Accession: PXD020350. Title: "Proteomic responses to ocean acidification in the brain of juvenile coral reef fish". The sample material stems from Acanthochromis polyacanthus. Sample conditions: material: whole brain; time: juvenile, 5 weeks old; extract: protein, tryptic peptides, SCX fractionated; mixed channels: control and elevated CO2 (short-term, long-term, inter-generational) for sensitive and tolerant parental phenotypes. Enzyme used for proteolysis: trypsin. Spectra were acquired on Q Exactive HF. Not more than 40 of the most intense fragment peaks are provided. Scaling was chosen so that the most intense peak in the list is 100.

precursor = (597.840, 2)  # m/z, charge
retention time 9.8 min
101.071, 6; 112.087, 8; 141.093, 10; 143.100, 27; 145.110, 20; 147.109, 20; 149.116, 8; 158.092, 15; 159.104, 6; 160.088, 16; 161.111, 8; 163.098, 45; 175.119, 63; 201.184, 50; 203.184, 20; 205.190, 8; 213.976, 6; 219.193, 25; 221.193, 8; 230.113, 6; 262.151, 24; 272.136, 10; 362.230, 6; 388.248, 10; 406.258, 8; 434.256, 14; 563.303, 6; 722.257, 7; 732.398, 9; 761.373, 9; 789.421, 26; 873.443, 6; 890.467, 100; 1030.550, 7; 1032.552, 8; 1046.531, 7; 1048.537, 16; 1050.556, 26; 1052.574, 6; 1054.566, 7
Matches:
1) [iTRAQ8plex]-TGTLTQNR 90%
PTMs: an iTRAQ 8-plex tag on the N-terminus
Molecular formula: C42[13C]7H87N16[15N]O17
Monoisotopic mass: 1193.6671 Da
Share of listed intensity explained: 21%
Bonds covered: 3 of 7
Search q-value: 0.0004
Observed mass: 1193.665 Da
Order not shown by the fragments: T3-N7
Ion assignments: 101.071: Q immonium | 112.087: R-17 immonium | 158.092: y1-17 | 175.119: y1 | 272.136: y2-17 | 406.258: b1 | 732.398: y6 | 789.421: y7